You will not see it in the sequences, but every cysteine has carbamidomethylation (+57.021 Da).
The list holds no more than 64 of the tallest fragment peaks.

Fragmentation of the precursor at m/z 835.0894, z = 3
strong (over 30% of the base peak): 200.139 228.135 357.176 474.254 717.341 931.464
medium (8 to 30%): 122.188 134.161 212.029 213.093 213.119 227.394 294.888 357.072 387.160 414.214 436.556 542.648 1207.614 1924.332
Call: NLINEIINKDEFETINEPETK [60%]; alternatively anything else [40%]
Observed mass: 2502.246 Da
Fragment assignments:
a2: 200.139
b2: 228.135
y6: 717.341
y4: 474.254
internal-INE: 357.176
y8: 931.464

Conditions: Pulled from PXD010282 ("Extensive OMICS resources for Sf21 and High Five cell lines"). Species in the dataset: Spodoptera frugiperda and Trichoplusia ni. Conditions of this sample: strain: High Five; material: cells; extract: tryptic peptides, high pH reversed-phase prefractionated; method: MaxQuant Andromeda peak list, HCD FTMS. Enzyme: trypsin. Fragments with a clear isotope pattern were recalculated as singly charged ions.